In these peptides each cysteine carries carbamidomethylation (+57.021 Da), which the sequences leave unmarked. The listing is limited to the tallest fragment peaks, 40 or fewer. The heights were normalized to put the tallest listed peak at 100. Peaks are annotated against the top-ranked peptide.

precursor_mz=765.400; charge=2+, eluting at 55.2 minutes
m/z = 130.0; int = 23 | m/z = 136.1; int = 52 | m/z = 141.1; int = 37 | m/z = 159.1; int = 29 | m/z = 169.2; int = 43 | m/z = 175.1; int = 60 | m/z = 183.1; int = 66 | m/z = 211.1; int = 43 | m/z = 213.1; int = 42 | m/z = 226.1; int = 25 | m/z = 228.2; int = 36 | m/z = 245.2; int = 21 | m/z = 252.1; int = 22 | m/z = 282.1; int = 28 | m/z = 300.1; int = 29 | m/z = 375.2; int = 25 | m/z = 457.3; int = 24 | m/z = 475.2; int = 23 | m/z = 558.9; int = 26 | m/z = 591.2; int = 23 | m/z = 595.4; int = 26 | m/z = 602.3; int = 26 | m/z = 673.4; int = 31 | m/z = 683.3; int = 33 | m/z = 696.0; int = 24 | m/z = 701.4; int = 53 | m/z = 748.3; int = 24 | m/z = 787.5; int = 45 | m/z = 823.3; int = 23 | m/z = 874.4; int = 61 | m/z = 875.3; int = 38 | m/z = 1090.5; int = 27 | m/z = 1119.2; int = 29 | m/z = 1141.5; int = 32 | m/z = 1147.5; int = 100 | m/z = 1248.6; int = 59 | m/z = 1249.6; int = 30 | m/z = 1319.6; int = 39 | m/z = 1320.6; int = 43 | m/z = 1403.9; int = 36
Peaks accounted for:
175.1: y1
375.2: y3
602.3: y6
673.4: y7
787.5: y8
874.4: y9
1090.5: y11
1147.5: y12
1248.6: y13
1319.6: y14
211.1: b2
282.1: b3
457.3: y4-NH3
183.1: a2
875.3: y9 M+1
1249.6: y13 M+1
ID: LPATGSESNAGAVISR (prob. 0.99)
PTMs: none
Calculated monoisotopic mass: 1528.7845 Da
Intensity explained: 48%
Backbone bonds with an ion: 10 of 15
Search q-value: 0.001
From protein: NADPH-dependent aldehyde reductase YqhD (yqhD, Q46856)
Organism: Escherichia coli
Precursor neutral mass: 1528.785 Da
Peptide ends: one end was not made by the enzyme
Residues the ladder does not order: L1-P2, S6-E7, G11-V13, I14-S15

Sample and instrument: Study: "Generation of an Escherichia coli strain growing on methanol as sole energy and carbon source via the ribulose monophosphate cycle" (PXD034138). Organism: Escherichia coli. Sample conditions: material: cells. Peptides were produced with trypsin as the protease. What were the spectra measured on? Orbitrap Fusion Lumos. Fragment m/z values are accurate only to about 0.5.